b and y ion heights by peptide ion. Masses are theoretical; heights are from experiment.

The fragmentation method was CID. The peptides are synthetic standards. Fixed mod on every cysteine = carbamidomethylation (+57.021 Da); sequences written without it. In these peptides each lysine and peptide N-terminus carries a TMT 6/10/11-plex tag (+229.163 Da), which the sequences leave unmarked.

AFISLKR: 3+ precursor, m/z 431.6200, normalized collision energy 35
559.871, 100 <b6++>;
561.360, 33 <b3>;
532.377, 19 <y2>;
448.276, 16 <b2>;
175.119, 13 <y1>;
648.392, 12 <b4>;
496.826, 11 <y6++>;
301.207, 4 <b1>;
266.692, 3 <y2++>;
761.476, 3 <b5>;
323.234, 2 <y3++>;
366.750, 2 <y4++>;
423.292, 2 <y5++>

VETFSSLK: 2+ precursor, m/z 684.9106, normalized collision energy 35
1040.583, 100 <y7>;
911.540, 92 <y6>;
663.424, 71 <y4>;
458.281, 67 <b2>;
810.492, 48 <y5>;
376.276, 45 <y1>;
329.239, 40 <b1>;
559.329, 39 <b3>;
576.392, 32 <y3>;
706.397, 32 <b4>;
993.545, 27 <b7>;
489.360, 26 <y2>;
880.461, 25 <b6>;
793.429, 24 <b5>

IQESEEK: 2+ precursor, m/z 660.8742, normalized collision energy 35
721.393, 100 <y4>;
600.355, 81 <b3>;
978.494, 77 <y6>;
376.276, 72 <y1>;
343.254, 62 <b1>;
505.318, 60 <y2>;
816.430, 55 <b5>;
634.361, 49 <y3>;
945.473, 49 <b6>;
471.313, 45 <b2>;
850.436, 45 <y5>;
687.387, 17 <b4>;
425.721, 8 <y5++>;
361.200, 4 <y4++>